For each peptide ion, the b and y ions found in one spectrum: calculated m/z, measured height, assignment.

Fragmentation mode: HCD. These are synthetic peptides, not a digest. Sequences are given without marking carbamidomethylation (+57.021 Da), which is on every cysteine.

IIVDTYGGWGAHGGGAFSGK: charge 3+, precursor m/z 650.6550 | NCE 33
BEGIN PEAKS
m/z=147.113; I=24; ann=y1
m/z=204.134; I=28; ann=y2
m/z=227.175; I=100; ann=b2
m/z=291.166; I=34; ann=y3
m/z=326.244; I=7; ann=b3
m/z=438.235; I=16; ann=y4
m/z=473.230; I=6; ann=y11(2+)
m/z=566.270; I=13; ann=y12(2+)
m/z=594.781; I=11; ann=y13(2+)
m/z=623.292; I=43; ann=y14(2+)
m/z=680.336; I=57; ann=y8
m/z=704.823; I=35; ann=y15(2+)
m/z=755.347; I=22; ann=y16(2+)
m/z=812.861; I=29; ann=y17(2+)
m/z=817.395; I=45; ann=y9
m/z=862.395; I=34; ann=y18(2+)
m/z=888.432; I=12; ann=y10
m/z=945.454; I=57; ann=y11
m/z=1062.526; I=6; ann=b10
m/z=1131.533; I=15; ann=y12
m/z=1188.554; I=20; ann=y13
m/z=1245.576; I=44; ann=y14
m/z=1408.639; I=8; ann=y15
END PEAKS

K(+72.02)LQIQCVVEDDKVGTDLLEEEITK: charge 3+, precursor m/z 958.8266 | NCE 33
BEGIN PEAKS
m/z=147.113; I=16; ann=y1
m/z=248.160; I=30; ann=y2
m/z=314.207; I=81; ann=b2
m/z=361.245; I=11; ann=y3
m/z=442.266; I=100; ann=b3
m/z=490.287; I=20; ann=y4
m/z=555.350; I=17; ann=b4
m/z=619.330; I=25; ann=y5
m/z=748.372; I=17; ann=y6
m/z=861.456; I=15; ann=y7
m/z=974.540; I=16; ann=y8
m/z=1016.520; I=8; ann=y18(2+)
m/z=1089.567; I=16; ann=y9
m/z=1247.637; I=67; ann=y11
m/z=1346.705; I=28; ann=y12
m/z=1474.800; I=10; ann=y13
m/z=1704.854; I=7; ann=y15
m/z=1833.896; I=14; ann=y16
END PEAKS

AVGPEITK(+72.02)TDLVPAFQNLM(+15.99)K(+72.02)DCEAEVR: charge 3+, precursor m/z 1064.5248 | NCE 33
BEGIN PEAKS
m/z=171.113; I=40; ann=b2
m/z=175.119; I=100; ann=y1
m/z=228.134; I=23; ann=b3
m/z=274.187; I=37; ann=y2
m/z=403.230; I=23; ann=y3
m/z=454.230; I=11; ann=b5
m/z=474.267; I=34; ann=y4
m/z=567.314; I=11; ann=b6
m/z=599.322; I=13; ann=b11(2+)
m/z=668.361; I=10; ann=b7
m/z=868.477; I=14; ann=b8
m/z=1084.552; I=26; ann=b10
m/z=1197.636; I=22; ann=b11
m/z=1296.705; I=20; ann=b12
m/z=1434.194; I=16; ann=y23(2+)
END PEAKS

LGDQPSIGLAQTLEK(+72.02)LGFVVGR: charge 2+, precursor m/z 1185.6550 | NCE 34
BEGIN PEAKS
m/z=171.113; I=13; ann=b2
m/z=175.119; I=33; ann=y1
m/z=232.140; I=26; ann=y2
m/z=286.140; I=24; ann=b3
m/z=331.209; I=19; ann=y3
m/z=414.198; I=43; ann=b4
m/z=430.277; I=22; ann=y4
m/z=634.367; I=42; ann=y6
m/z=747.451; I=23; ann=y7
m/z=947.567; I=24; ann=y8
m/z=1076.610; I=32; ann=y9
m/z=1189.694; I=29; ann=y10
m/z=1290.742; I=37; ann=y11
m/z=1418.800; I=34; ann=y12
m/z=1489.837; I=61; ann=y13
m/z=1602.921; I=18; ann=y14
m/z=1659.943; I=100; ann=y15
m/z=1773.027; I=15; ann=y16
m/z=1957.112; I=14; ann=y18
END PEAKS

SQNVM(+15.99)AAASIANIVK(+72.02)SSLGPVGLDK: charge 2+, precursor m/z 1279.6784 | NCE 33
BEGIN PEAKS
m/z=147.113; I=5; ann=y1
m/z=216.098; I=49; ann=b2
m/z=262.140; I=13; ann=y2
m/z=330.141; I=43; ann=b3
m/z=375.224; I=8; ann=y3
m/z=429.209; I=29; ann=b4
m/z=432.245; I=45; ann=y4
m/z=531.314; I=3; ann=y5
m/z=576.245; I=14; ann=b5
m/z=628.366; I=55; ann=y6
m/z=647.282; I=12; ann=b6
m/z=685.388; I=100; ann=y7
m/z=718.319; I=17; ann=b7
m/z=789.356; I=11; ann=b8
m/z=798.472; I=30; ann=y8
m/z=876.388; I=7; ann=b9
m/z=885.504; I=39; ann=y9
m/z=972.536; I=63; ann=y10
m/z=989.472; I=3; ann=b10
m/z=1060.509; I=2; ann=b11
m/z=1172.652; I=51; ann=y11
m/z=1271.721; I=38; ann=y12
m/z=1287.636; I=3; ann=b13
m/z=1384.805; I=10; ann=y13
m/z=1498.848; I=20; ann=y14
m/z=1569.885; I=36; ann=y15
m/z=1682.969; I=10; ann=y16
m/z=1770.001; I=16; ann=y17
m/z=1841.038; I=13; ann=y18
m/z=1912.075; I=9; ann=y19
m/z=1983.112; I=4; ann=y20
END PEAKS

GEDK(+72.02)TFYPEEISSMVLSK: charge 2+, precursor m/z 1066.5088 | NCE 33
BEGIN PEAKS
m/z=147.113; I=40; ann=y1
m/z=187.071; I=6; ann=b2
m/z=603.262; I=15; ann=b5
m/z=864.486; I=9; ann=y8
m/z=973.477; I=4; ann=y16(2+)
m/z=993.529; I=9; ann=y9
m/z=1122.571; I=5; ann=y10
m/z=1219.624; I=100; ann=y11
m/z=1382.687; I=40; ann=y12
END PEAKS

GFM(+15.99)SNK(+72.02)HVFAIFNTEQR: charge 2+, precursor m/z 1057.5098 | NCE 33
BEGIN PEAKS
m/z=175.119; I=42; ann=y1
m/z=205.097; I=22; ann=b2
m/z=303.178; I=52; ann=y2
m/z=352.133; I=13; ann=b3
m/z=794.379; I=52; ann=y6
m/z=890.383; I=15; ann=b7
m/z=907.463; I=28; ann=y7
m/z=978.500; I=59; ann=y8
m/z=1125.569; I=100; ann=y9
m/z=1224.637; I=46; ann=y10
m/z=1361.696; I=37; ann=y11
END PEAKS

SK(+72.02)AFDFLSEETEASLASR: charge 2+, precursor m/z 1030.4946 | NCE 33
BEGIN PEAKS
m/z=175.119; I=11; ann=y1
m/z=262.151; I=9; ann=y2
m/z=288.155; I=57; ann=b2
m/z=333.188; I=11; ann=y3
m/z=359.193; I=66; ann=b3
m/z=446.272; I=8; ann=y4
m/z=506.261; I=5; ann=b4
m/z=533.304; I=13; ann=y5
m/z=604.341; I=20; ann=y6
m/z=621.288; I=9; ann=b5
m/z=733.384; I=10; ann=y7
m/z=768.356; I=3; ann=b6
m/z=834.432; I=22; ann=y8
m/z=881.440; I=2; ann=b7
m/z=963.474; I=26; ann=y9
m/z=1092.517; I=30; ann=y10
m/z=1179.549; I=100; ann=y11
m/z=1292.633; I=57; ann=y12
m/z=1439.701; I=37; ann=y13
m/z=1554.728; I=35; ann=y14
m/z=1701.797; I=27; ann=y15
m/z=1772.834; I=25; ann=y16
END PEAKS

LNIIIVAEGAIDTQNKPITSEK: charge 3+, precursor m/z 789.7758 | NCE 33
BEGIN PEAKS
m/z=147.113; I=10; ann=y1
m/z=228.134; I=100; ann=b2
m/z=276.155; I=3; ann=y2
m/z=341.218; I=52; ann=b3
m/z=363.187; I=9; ann=y3
m/z=454.302; I=16; ann=b4
m/z=464.235; I=12; ann=y4
m/z=567.386; I=3; ann=b5
m/z=573.312; I=4; ann=y10(2+)
m/z=577.319; I=2; ann=y5
m/z=630.825; I=2; ann=y11(2+)
m/z=674.372; I=33; ann=y6
m/z=687.367; I=4; ann=y12(2+)
m/z=722.886; I=3; ann=y13(2+)
m/z=751.396; I=12; ann=y14(2+)
m/z=802.467; I=8; ann=y7
m/z=815.918; I=10; ann=y15(2+)
m/z=851.436; I=18; ann=y16(2+)
m/z=900.971; I=16; ann=y17(2+)
m/z=916.510; I=5; ann=y8
m/z=957.513; I=14; ann=y18(2+)
m/z=1014.055; I=6; ann=y19(2+)
m/z=1044.568; I=3; ann=y9
m/z=1127.618; I=5; ann=y21(2+)
m/z=1145.616; I=12; ann=y10
m/z=1260.643; I=22; ann=y11
m/z=1373.727; I=13; ann=y12
m/z=1444.764; I=3; ann=y13
m/z=1501.786; I=8; ann=y14
m/z=1630.828; I=3; ann=y15
m/z=1701.865; I=4; ann=y16
m/z=1800.934; I=2; ann=y17
END PEAKS

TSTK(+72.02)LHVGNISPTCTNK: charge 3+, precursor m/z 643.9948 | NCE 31
BEGIN PEAKS
m/z=147.113; I=91; ann=y1
m/z=189.087; I=100; ann=b2
m/z=261.156; I=37; ann=y2
m/z=302.171; I=54; ann=b5(2+)
m/z=360.671; I=3; ann=y6(2+)
m/z=362.203; I=34; ann=y3
m/z=370.701; I=3; ann=b6(2+)
m/z=490.251; I=9; ann=b4
m/z=505.767; I=8; ann=b9(2+)
m/z=522.234; I=3; ann=y4
m/z=595.795; I=1; ann=y11(2+)
m/z=603.335; I=11; ann=b5
m/z=605.825; I=10; ann=b11(2+)
m/z=664.325; I=40; ann=y12(2+)
m/z=704.875; I=1; ann=b13(2+)
m/z=720.334; I=1; ann=y6
m/z=740.394; I=14; ann=b6
m/z=839.462; I=12; ann=b7
m/z=896.484; I=7; ann=b8
m/z=914.965; I=3; ann=y16(2+)
m/z=920.451; I=9; ann=y8
m/z=1010.527; I=77; ann=b9
m/z=1091.515; I=12; ann=y10
m/z=1123.611; I=16; ann=b10
m/z=1210.643; I=8; ann=b11
m/z=1408.743; I=1; ann=b13
m/z=1440.726; I=1; ann=y13
m/z=1741.890; I=2; ann=y15
END PEAKS